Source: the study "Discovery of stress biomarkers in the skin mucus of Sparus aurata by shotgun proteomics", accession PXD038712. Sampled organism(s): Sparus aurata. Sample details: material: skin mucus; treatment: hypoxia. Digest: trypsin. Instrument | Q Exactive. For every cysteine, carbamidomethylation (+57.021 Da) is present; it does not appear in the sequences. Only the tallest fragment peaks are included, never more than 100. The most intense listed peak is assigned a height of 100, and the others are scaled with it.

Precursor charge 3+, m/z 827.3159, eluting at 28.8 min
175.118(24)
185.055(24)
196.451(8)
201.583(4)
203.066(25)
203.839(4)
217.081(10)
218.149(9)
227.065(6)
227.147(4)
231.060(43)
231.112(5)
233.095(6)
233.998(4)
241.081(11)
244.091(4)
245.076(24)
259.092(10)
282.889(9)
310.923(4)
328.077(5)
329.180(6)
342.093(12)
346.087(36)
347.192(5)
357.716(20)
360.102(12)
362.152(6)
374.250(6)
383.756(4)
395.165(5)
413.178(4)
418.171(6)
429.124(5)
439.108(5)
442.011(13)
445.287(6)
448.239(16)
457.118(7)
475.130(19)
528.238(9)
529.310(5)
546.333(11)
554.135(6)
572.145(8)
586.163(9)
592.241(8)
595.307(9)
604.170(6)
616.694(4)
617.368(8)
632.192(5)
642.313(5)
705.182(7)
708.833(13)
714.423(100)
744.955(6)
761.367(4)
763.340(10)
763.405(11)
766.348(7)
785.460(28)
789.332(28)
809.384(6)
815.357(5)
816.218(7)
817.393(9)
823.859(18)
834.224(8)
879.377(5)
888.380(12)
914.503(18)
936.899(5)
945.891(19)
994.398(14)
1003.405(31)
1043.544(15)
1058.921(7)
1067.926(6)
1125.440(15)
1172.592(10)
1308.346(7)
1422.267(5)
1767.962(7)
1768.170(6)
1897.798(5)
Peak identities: y(1) = 175.118, y(3) = 374.250, y(4) = 445.287, y(5) = 546.333, y(6) = 617.368, y(7) = 714.423, y(7)²⁺ = 357.716, y(8) = 785.460, y(9) = 914.503, y(10) = 1043.544, y(11) = 1172.592, y(13)²⁺ = 708.833, y(14)²⁺ = 766.348, y(15)²⁺ = 823.859, y(16)²⁺ = 888.380, y(17)²⁺ = 945.891, y(18)²⁺ = 1003.405, y(19)²⁺ = 1067.926, y(20)²⁺ = 1125.440, b(2) = 231.060, b(3) = 346.087, b(4) = 475.130, b(6) = 705.182, b(7) = 834.224, b(11) = 1308.346, y(5)-NH3 = 529.310, y(12)-H2O²⁺ = 642.313, y(16)-H2O²⁺ = 879.377, y(18)-H2O²⁺ = 994.398, y(19)-H2O²⁺ = 1058.921, b(3)-H2O = 328.077, b(4)-H2O = 457.118, b(5)-H2O = 572.145, b(7)-H2O = 816.218, a(2) = 203.066, DE-CO internal = 217.081, DE-H2O internal = 227.065, EE-H2O internal = 241.081, DE internal = 245.076, EE internal = 259.092, DDE-H2O internal = 342.093, DDE internal = 360.102
Rank 1: DDDEDDEDDDEEEEAPATAAKR
Match confidence: 0.99
Competing matches: -
Precursor error: -0.3 ppm
Explained intensity: 67%
Backbone bonds with an ion: 18 of 21
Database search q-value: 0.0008
Neutral mass: 2478.926 Da